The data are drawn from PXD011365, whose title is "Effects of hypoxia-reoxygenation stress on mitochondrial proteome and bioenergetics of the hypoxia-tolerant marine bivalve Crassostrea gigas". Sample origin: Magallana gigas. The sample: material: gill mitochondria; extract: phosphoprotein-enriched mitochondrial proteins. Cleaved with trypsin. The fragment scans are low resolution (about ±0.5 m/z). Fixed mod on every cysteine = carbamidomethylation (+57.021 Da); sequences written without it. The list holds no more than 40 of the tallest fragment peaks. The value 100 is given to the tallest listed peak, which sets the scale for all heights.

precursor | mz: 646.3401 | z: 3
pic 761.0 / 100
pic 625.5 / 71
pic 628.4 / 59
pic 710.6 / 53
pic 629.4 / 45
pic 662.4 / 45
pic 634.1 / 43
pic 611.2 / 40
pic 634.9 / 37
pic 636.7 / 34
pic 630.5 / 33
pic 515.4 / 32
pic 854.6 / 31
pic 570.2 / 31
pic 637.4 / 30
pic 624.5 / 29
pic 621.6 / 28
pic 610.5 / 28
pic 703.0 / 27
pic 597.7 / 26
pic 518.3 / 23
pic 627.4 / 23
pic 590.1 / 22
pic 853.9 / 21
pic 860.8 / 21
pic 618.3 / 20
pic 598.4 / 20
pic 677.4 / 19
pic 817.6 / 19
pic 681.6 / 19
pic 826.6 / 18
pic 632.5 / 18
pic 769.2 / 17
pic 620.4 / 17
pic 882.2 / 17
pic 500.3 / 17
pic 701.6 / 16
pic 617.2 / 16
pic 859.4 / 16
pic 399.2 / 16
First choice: DTSITGPQTFNLFVQLR (strong, 90%)
Modifications: none | Theoretical neutral mass: 1936.0054 Da | Precursor error: -3.6 ppm | Bond coverage: 6 of 16 | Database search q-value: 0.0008
Fragment annotation: 515.4 y_4, 662.4 y_5, 710.6 y_12(2+), 761.0 y_13(2+), 817.6 y_14(2+), 518.3 b_5, 882.2 b_16(2+), 500.3 b_5-H2O, 703.0 b_13-H2O(2+), 399.2 b_4-H2O or y_3-NH3